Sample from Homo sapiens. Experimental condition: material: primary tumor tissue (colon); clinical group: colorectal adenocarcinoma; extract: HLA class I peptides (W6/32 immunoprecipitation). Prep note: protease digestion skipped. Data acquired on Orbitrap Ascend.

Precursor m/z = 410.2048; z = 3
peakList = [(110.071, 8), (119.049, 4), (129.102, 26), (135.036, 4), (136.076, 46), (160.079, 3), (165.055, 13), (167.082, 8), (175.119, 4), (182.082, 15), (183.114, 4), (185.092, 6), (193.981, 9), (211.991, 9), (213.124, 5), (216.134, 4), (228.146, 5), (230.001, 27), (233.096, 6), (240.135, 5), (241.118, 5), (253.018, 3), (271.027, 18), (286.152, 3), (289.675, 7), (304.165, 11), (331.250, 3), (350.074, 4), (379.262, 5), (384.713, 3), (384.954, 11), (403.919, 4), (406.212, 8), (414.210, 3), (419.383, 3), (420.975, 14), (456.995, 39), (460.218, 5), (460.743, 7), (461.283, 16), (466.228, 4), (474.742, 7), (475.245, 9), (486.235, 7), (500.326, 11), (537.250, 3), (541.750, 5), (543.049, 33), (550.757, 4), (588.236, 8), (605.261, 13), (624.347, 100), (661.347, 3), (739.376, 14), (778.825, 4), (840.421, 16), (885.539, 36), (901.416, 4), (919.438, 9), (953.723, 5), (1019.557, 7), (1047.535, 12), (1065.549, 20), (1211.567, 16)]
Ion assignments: 182.082 y1, 624.347 y5, 739.376 y6, 840.421 y7, 486.235 y8++, 550.757 y9++, 605.261 b5, 919.438 b8, 460.218 b8++, 1047.535 b9, 304.165 y5-NH3++, 541.750 y9-H2O++, 240.135 b2-H2O, 241.118 b2-NH3, 588.236 b5-NH3, 901.416 b8-H2O, 136.076 Imm-Y
Candidates, best first:
- KEMTDARSKY (99%)
Molecular formula: C51H85N15O18S
Observed mass: 1227.593 Da
Order taken from the database: A6-S8